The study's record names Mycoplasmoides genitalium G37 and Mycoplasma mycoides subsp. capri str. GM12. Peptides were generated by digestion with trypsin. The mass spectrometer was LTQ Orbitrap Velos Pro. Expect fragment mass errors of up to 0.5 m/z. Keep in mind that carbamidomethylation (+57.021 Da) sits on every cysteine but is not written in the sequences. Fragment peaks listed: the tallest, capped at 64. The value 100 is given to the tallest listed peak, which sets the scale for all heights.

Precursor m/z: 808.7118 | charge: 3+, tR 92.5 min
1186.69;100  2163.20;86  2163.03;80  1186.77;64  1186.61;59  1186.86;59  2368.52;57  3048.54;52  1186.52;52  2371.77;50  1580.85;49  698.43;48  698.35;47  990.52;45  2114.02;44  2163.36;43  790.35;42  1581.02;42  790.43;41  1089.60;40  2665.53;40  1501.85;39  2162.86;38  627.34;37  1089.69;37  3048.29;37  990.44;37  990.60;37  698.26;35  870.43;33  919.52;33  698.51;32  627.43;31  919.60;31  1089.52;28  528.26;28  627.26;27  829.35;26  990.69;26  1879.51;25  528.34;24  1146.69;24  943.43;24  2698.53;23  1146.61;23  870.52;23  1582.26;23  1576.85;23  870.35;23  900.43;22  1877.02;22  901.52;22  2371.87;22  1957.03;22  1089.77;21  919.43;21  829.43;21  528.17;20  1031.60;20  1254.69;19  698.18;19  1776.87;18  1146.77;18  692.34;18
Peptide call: ELIEQIYEQTSFNPENNIDQ
Confidence in the match: 0.60
Observed mass: 2423.114 Da
Interpreted peaks: 829.35 [y7] | 943.43 [y8] | 990.69 [a8] | 1146.69 [b9] | 2163.20 [b18]